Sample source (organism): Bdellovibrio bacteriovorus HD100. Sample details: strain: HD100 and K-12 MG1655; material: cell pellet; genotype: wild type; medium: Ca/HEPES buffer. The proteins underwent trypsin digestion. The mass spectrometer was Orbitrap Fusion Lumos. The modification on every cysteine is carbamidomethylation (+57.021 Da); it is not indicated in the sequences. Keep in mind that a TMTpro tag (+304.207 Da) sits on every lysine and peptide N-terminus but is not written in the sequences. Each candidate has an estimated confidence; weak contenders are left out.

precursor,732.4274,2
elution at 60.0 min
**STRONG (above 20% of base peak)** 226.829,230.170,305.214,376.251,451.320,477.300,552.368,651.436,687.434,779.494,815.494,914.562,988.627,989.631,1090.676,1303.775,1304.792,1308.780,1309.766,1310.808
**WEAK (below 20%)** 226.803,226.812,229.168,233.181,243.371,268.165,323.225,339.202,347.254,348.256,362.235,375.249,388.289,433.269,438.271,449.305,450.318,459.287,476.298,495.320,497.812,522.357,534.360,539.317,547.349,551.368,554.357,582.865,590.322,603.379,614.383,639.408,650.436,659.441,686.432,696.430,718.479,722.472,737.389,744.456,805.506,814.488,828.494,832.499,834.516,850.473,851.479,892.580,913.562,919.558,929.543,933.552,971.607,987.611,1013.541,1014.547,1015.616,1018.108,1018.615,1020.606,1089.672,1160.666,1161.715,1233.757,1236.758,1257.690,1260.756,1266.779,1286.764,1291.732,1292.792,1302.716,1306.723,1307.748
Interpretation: GNNFIYK (90%)
Calculated mass: 1462.8429 Da
Explained intensity: 11%
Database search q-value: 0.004
Species: Bdellovibrio bacteriovorus
Fragment ions: 305.214 (intact tag); 362.235 (b1); 451.320 (y1); 590.322 (b3); 614.383 (y2); 737.389 (b4); 850.473 (b5); 1013.541 (b6)